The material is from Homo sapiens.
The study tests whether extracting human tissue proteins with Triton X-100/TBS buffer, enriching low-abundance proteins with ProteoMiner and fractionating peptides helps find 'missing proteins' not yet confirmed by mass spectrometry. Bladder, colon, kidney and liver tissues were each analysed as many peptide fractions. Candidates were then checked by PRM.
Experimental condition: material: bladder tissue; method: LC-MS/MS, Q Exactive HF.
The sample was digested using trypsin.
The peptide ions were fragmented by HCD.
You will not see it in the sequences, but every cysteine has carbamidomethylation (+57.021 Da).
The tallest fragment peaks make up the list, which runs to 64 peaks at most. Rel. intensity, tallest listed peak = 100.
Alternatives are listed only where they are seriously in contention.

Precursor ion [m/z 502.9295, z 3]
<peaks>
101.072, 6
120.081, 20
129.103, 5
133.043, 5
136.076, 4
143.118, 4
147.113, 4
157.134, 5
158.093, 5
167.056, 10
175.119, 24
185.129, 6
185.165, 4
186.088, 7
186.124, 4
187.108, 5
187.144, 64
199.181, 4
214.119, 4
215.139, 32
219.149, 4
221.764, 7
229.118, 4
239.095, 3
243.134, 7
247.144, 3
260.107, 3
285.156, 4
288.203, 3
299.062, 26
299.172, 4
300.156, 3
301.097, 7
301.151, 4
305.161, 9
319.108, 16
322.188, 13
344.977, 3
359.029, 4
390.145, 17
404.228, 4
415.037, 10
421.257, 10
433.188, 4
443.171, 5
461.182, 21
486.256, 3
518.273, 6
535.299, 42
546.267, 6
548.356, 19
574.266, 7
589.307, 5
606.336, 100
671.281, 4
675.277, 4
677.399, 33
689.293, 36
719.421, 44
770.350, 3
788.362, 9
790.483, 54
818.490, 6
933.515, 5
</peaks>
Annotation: {"y1 +R": 175.119, "y2 +F": 322.188, "y3 +V": 421.257, "y4 +N": 535.299, "y5 +A": 606.336, "y6 +L": 719.421, "y7 +V": 818.490, "y8 +D": 933.515, "b3 +CSA": 319.108, "b4 +A": 390.145, "b5 +A": 461.182, "b6 +L": 574.266, "b7 +D": 689.293, "b8 +V": 788.362, "y1-NH3": 158.093, "y2-NH3": 305.161, "y3-NH3": 404.228, "y4-NH3": 518.273, "y5-NH3": 589.307, "b3-H2O": 301.097, "b5-H2O": 443.171, "b7-H2O": 671.281, "b8-H2O": 770.350, "a1": 133.043, "a5": 433.188, "a6": 546.267, "int AL-CO": 157.134, "int AL": 185.129, "int AN": 186.088, "int NV-CO": 186.124, "int NV": 214.119, "int VF-CO": 219.149, "int LD": 229.118, "int VF": 247.144, "int ANV": 285.156, "int LAN": 299.172, "int ALD": 300.156, "int SAAA": 301.151, "F immonium": 120.081}
Candidate: CSAAALDVLANVFR [very strong, 99%]
Mods: only the fixed ones
Formula: C65H107N19O20S
Monoisotopic mass: 1505.7660 Da
Precursor error: +0.4 ppm
Matched intensity: 60%
Backbone bonds with an ion: 11 of 13
Protein's organism: Homo sapiens
Residues the ladder does not order: C1-A3